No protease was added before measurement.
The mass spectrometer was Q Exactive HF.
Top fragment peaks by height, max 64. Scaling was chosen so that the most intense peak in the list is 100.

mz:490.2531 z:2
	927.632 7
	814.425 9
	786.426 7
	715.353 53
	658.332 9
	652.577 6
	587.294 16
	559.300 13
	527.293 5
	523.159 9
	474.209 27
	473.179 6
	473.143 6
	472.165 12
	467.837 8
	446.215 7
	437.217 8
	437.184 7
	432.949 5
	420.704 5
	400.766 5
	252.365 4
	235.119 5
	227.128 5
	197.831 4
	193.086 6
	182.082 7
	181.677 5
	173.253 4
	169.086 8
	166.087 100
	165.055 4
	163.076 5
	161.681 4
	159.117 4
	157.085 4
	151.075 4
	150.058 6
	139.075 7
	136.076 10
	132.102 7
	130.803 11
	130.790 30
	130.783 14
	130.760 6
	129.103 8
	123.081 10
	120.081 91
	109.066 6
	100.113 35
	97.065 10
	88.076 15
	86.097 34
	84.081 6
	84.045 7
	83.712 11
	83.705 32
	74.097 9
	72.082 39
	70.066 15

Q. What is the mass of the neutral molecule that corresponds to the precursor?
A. 978.492 Da, from (m/z − 1.00728) × 2.

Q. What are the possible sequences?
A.
#1 [Gln->pyro-Glu]-QQPHIAGVF: very likely

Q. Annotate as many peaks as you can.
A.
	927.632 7 ?
	814.425 9 b8
	786.426 7 a8
	715.353 53 b7
	658.332 9 b6
	652.577 6 ?
	587.294 16 b5
	559.300 13 a5
	527.293 5 ?
	523.159 9 ?
	474.209 27 b4
	473.179 6 ?
	473.143 6 ?
	472.165 12 ?
	467.837 8 ?
	446.215 7 a4
	437.217 8 ?
	437.184 7 ?
	432.949 5 ?
	420.704 5 ?
	400.766 5 ?
	252.365 4 ?
	235.119 5 internal PH
	227.128 5 ?
	197.831 4 ?
	193.086 6 ?
	182.082 7 ?
	181.677 5 ?
	173.253 4 ?
	169.086 8 ?
	166.087 100 y1
	165.055 4 ?
	163.076 5 ?
	161.681 4 ?
	159.117 4 ?
	157.085 4 ?
	151.075 4 ?
	150.058 6 ?
	139.075 7 ?
	136.076 10 ?
	132.102 7 ?
	130.803 11 ?
	130.790 30 ?
	130.783 14 ?
	130.760 6 ?
	129.103 8 ?
	123.081 10 ?
	120.081 91 imm(F)
	109.066 6 ?
	100.113 35 ?
	97.065 10 ?
	88.076 15 ?
	86.097 34 imm(L/I)
	84.081 6 ?
	84.045 7 a1
	83.712 11 ?
	83.705 32 ?
	74.097 9 ?
	72.082 39 imm(V)
	70.066 15 imm(P)

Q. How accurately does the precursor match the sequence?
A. Expected m/z 490.2534; deviation -0.7 ppm.

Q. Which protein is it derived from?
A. Pumilio homolog 2 (PUM2, Q8TB72), residues 290 to 298.